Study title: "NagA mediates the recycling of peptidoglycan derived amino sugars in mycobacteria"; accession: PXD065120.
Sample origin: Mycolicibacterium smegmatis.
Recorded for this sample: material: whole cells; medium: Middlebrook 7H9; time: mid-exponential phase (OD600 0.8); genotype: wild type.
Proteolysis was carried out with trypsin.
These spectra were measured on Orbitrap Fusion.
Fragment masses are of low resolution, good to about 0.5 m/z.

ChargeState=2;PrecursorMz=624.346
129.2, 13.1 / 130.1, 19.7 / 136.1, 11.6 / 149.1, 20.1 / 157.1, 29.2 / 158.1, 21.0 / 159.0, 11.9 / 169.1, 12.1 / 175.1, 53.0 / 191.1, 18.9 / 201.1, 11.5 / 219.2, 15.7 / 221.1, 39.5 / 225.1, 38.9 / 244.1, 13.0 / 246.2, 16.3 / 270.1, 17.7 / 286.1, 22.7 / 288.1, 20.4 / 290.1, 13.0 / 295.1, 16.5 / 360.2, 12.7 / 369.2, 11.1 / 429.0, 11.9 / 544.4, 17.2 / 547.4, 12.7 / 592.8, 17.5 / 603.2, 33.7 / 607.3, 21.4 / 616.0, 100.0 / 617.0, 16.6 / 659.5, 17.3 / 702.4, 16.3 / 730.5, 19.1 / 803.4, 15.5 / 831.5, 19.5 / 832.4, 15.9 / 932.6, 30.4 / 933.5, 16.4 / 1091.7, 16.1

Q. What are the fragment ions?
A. 129.2 a(1) | 157.1 y(1)-H2O | 175.1 y(1) | 246.2 y(2) | 286.1 b(2)-H2O or y(3)-NH3 | 603.2 y(7) | 702.4 y(8) or b(6) | 803.4 b(7) | 1091.7 y(11)

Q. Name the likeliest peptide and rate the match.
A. RFELVGTAAGAR
Certainty: 0.99
Not ruled out: none close